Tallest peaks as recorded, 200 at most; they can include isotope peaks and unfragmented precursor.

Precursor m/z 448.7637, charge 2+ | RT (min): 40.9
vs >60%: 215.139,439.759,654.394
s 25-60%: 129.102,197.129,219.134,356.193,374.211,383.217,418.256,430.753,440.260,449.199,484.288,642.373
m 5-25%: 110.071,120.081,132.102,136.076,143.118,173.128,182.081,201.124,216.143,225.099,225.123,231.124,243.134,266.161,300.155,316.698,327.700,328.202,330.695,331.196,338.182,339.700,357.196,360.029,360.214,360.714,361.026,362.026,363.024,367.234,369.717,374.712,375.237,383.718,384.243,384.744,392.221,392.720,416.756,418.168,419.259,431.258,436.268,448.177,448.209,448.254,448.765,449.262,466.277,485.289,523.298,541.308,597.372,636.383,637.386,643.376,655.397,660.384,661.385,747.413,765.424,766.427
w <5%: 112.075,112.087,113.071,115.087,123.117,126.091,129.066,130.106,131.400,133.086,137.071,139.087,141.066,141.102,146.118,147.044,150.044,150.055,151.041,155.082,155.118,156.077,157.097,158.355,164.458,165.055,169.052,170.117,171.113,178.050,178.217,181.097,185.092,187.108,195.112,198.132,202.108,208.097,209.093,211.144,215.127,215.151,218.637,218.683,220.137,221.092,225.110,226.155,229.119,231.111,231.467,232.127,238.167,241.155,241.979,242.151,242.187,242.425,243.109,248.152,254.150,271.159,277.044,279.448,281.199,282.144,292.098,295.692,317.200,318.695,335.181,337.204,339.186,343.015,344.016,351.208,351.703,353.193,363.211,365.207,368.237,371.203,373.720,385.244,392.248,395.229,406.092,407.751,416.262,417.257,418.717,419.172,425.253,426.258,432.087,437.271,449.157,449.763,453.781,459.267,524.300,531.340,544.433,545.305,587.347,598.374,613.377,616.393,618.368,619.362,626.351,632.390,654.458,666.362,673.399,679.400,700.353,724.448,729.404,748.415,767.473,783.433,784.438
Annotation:
mz,ion
110.071,immonium H
132.102,y1
143.118,internal LG-CO
171.113,internal LG
201.124,y2-H2O
215.139,a2
216.143,a2 iso1
219.134,y2
220.137,y2 iso1
225.099,internal HS
225.123,b2-H2O
238.167,internal KH-CO
242.187,internal IK
243.134,b2
266.161,internal KH
282.144,b3-H2O
300.155,b3
318.695,y6-H2O 2+
327.700,y6 2+
328.202,y6 2+ iso1
330.695,b6-H2O 2+
331.196,b6-H2O 2+ iso1
335.181,internal KHS-H2O
338.182,y3-H2O
339.186,y3-H2O iso1
339.700,b6 2+
353.193,internal KHS
356.193,y3
357.196,y3 iso1
374.211,b7-H2O 2+
374.712,b7-H2O 2+ iso1
375.237,y7-H2O 2+
383.217,b7 2+
383.718,b7 2+ iso1
384.243,y7 2+
384.744,y7 2+ iso1
385.244,y7 2+ iso2
395.229,b4-H2O
436.268,internal GIKH
437.271,internal GIKH iso1
439.759,precursor-H2O 2+
440.260,precursor-H2O 2+ iso1
448.765,precursor 2+
466.277,y4-H2O
484.288,y4
485.289,y4 iso1
597.372,y5
598.374,y5 iso1
636.383,y6-H2O
637.386,y6-H2O iso1
654.394,y6
655.397,y6 iso1
660.384,b6-H2O
661.385,b6-H2O iso1
747.413,b7-H2O
748.415,b7-H2O iso1
765.424,b7
766.427,b7 iso1
767.473,y7
Possible identities: {"ELGIKHSL": 0.99}
Modifications: none | Elemental formula: C40H69N11O12 | Calculated mass: 895.5127 Da | Explained intensity: 53% | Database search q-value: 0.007 | From protein: Liprin-beta-1 (PPFIBP1, Q86W92) | Position in protein: 689-696 | Taxon: Homo sapiens | Order not shown by the fragments: none

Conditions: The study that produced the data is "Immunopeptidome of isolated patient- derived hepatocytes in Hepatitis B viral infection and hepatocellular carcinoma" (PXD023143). The sample was obtained from Homo sapiens. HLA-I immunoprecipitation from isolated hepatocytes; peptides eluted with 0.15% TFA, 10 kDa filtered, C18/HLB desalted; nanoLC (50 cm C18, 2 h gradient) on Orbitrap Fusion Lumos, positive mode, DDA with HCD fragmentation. The peptides were not produced by a protease digestion step. The fragmentation method was HCD, and the measurements were made on Orbitrap Fusion Lumos.